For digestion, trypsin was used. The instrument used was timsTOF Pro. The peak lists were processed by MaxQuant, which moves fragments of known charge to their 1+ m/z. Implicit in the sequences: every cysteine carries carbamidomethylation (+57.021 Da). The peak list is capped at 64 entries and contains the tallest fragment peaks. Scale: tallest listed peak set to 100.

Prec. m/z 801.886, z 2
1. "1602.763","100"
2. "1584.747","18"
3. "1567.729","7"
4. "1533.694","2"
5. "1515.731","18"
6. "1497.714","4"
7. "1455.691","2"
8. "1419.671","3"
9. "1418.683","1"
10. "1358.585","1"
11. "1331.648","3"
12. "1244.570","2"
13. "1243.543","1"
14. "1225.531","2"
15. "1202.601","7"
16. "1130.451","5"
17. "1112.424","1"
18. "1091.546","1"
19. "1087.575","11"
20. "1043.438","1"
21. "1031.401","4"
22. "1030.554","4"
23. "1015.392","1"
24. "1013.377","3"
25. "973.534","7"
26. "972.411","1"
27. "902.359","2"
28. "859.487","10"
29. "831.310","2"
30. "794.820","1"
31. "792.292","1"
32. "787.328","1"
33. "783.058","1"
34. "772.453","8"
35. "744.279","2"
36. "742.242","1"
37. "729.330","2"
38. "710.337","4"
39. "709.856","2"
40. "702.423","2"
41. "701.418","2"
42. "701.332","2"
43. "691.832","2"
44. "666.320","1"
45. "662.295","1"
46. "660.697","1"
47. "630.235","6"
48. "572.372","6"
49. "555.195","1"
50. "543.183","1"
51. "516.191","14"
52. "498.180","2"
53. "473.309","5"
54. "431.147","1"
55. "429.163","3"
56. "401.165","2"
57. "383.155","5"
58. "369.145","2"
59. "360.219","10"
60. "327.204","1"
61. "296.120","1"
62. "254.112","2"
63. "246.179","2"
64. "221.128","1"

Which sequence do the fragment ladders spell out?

A precursor at m/z 801.886 with charge 2+ means a neutral mass of 1601.757 Da.

y ladder from the C-terminus, baseline water + proton = 19.018:
y2 246.179: +227.161 = a gap, perhaps K + V
y3 360.219: +114.040 = N
y4 473.309: +113.090 = L/I
y5 572.372: +99.063 = V
y6 701.418: +129.046 = E
y7 772.453: +71.035 = A
y8 859.487: +87.034 = S
y9 973.534: +114.047 = N
y10 1030.554: +57.020 = G
y11 1087.575: +57.021 = G
y12 1202.601: +115.026 = perhaps D
y13 1331.648: +129.047 = E
y14 1418.683: +87.035 = S
y15 1515.731: +97.048 = P
The gap from the last y ion to the whole peptide (MH+) is 87.03, which corresponds to S

For the b series, read from the N-terminus and start from a proton (1.007):
b? 401.165: +400.158 = residues left unassigned
b? 516.191: +115.026 = perhaps D
b? 630.235: +114.044 = perhaps N, or G + G
b? 744.279: +114.044 = N
b? 831.310: +87.031 = S
b? 902.359: +71.049 = A
b? 1031.401: +129.042 = E
b? 1130.451: +99.050 = V
b? 1243.543: +113.092 = L/I
Gap from the last b ion to MH+ - H2O: 341.21 = residues left unassigned

That gives SPSE[115.026]GGNSAEVLN[227.161]; these steps do not settle the rest. L stands for leucine or isoleucine, which have the same mass.

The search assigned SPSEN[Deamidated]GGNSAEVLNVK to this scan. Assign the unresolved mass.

115.026: N[Deamidated], 115.027 by calculation
227.161: VK, 227.163 by calculation
The whole peptide comes to 1601.753 Da, against 1601.757 measured.

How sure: secure
Peak identities: 246.179 = y2 | 254.112 = b3-18 | 327.204 = int(VLN) | 360.219 = y3 | 383.155 = b4-18 | 401.165 = b4 | 429.163 = int(PSEN[Deamidated]) | 473.309 = y4 | 498.180 = b5-18 | 516.191 = b5 | 555.195 = b6-18 | 572.372 = y5 | 630.235 = b7 | 666.320 = y13^2 | 701.332 = y14-17^2 | 701.418 = y6 | 744.279 = b8 | 772.453 = y7 | 831.310 = b9 | 859.487 = y8 | 902.359 = b10 | 973.534 = y9 | 1013.377 = b11-18 | 1030.554 = y10 | 1031.401 = b11 | 1087.575 = y11 | 1130.451 = b12 | 1202.601 = y12 | 1225.531 = b13-18 | 1243.543 = b13 | 1331.648 = y13 | 1418.683 = y14 | 1497.714 = y15-18 | 1515.731 = y15 | 1602.763 = p